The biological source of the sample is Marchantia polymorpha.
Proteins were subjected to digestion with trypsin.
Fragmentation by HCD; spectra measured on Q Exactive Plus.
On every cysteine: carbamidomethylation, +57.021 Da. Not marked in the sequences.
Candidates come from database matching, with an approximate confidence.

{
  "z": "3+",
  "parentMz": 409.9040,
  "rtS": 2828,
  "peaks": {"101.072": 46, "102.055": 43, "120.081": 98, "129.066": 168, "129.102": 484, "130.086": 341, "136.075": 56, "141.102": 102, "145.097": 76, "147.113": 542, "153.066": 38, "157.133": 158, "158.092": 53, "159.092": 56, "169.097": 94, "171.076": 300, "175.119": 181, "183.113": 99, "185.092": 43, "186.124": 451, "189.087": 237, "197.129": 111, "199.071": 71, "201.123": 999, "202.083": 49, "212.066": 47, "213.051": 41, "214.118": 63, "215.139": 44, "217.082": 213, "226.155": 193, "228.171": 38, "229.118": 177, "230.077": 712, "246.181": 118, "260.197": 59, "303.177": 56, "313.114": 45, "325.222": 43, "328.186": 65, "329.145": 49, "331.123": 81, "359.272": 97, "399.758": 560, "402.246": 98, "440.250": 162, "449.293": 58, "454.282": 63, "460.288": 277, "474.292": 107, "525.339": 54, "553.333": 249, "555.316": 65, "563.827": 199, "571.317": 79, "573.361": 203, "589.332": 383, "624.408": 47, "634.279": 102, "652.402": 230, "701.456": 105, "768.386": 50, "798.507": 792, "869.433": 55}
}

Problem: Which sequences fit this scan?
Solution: TDNVPKVDIVK (confidence 99%)

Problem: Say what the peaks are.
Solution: 129.102 [y1-H2O]; 130.086 [y1-NH3]; 147.113 [y1]; 189.087 [a2]; 199.071 [b2-H2O]; 217.082 [b2]; 228.171 [y2-H2O]; 246.181 [y2]; 313.114 [b3-H2O]; 325.222 [int VPK]; 328.186 [int VDI]; 329.145 [int DNV]; 331.123 [b3]; 399.758 [y7++]; 440.250 [int PKVD]; 449.293 [y8++]; 474.292 [y4]; 553.333 [int PKVDI]; 555.316 [y10-NH3++]; 563.827 [y10++]; 573.361 [y5]; 652.402 [int PKVDIV]; 701.456 [y6]; 798.507 [y7]; 869.433 [b8]